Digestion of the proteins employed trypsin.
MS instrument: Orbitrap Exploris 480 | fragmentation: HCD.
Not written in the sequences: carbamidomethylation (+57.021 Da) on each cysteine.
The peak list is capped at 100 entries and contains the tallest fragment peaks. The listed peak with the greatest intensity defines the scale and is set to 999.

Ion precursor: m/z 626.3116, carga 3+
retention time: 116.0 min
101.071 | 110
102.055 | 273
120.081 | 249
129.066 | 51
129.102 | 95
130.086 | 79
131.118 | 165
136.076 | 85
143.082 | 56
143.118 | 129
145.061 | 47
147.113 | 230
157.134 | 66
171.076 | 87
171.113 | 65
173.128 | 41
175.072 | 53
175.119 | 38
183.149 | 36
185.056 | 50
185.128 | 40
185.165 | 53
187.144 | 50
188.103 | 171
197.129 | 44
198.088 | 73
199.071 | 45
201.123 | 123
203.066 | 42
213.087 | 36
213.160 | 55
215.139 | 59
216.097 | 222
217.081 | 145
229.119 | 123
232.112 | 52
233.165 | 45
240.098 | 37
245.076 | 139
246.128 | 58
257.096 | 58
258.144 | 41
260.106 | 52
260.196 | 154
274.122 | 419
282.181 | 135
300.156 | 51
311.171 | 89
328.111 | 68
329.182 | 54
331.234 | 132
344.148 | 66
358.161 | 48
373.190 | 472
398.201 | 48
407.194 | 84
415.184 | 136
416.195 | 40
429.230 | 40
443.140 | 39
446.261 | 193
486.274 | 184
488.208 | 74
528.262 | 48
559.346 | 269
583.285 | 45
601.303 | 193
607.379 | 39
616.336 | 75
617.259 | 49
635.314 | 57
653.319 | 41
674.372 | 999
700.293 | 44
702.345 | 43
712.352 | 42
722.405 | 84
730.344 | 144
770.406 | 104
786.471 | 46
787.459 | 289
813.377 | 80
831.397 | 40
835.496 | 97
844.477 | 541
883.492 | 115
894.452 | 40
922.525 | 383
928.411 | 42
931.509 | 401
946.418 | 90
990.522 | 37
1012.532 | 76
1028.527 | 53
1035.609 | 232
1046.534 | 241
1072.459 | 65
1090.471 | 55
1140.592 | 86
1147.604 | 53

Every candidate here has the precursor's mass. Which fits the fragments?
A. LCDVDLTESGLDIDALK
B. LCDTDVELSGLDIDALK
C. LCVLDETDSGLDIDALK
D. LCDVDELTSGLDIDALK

C = LCVLDETDSGLDIDALK. The number of matched b and y ions is 13 for A, 12 for B, 18 for C and 13 for D.

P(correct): 0.99
Peak identities: 102.055 (immonium E); 129.102 (y1-H2O); 130.086 (y1-NH3); 143.118 (internal GL-CO); 145.061 (internal SG); 147.113 (y1); 157.134 (internal AL-CO); 171.113 (internal GL); 175.072 (internal DS-CO); 185.056 (internal DS-H2O); 185.128 (internal AL); 185.165 (internal VL-CO); 199.071 (internal TD-H2O); 201.123 (internal LD-CO); 203.066 (internal DS); 213.160 (internal VL); 217.081 (internal TD); 229.119 (internal LD); 232.112 (internal CV-CO); 245.076 (internal DE); 246.128 (a2); 258.144 (internal SGL); 260.106 (internal CV); 260.196 (y2); 274.122 (b2); 300.156 (internal IDA); 331.234 (y3); 344.148 (internal DID); 358.161 (internal LDE); 373.190 (b3); 415.184 (internal DIDA); 429.230 (y4-NH3); 446.261 (y4); 486.274 (b4); 559.346 (y5); 583.285 (b5-H2O); 601.303 (b5); 674.372 (y6); 702.345 (a6); 730.344 (b6); 787.459 (y7); 813.377 (b7-H2O); 831.397 (b7); 844.477 (y8); 928.411 (b8-H2O); 931.509 (y9); 946.418 (b8); 1028.527 (y10-H2O); 1046.534 (y10); 1072.459 (b10-H2O); 1090.471 (b10)
Probable co-eluting peptide: NTLSLDSFLLK, charge 2, m/z 625.85; its peaks: 216.097 (b2); 329.182 (b3); 607.379 (y5); 722.405 (y6); 835.496 (y7); 922.525 (y8); 1035.609 (y9)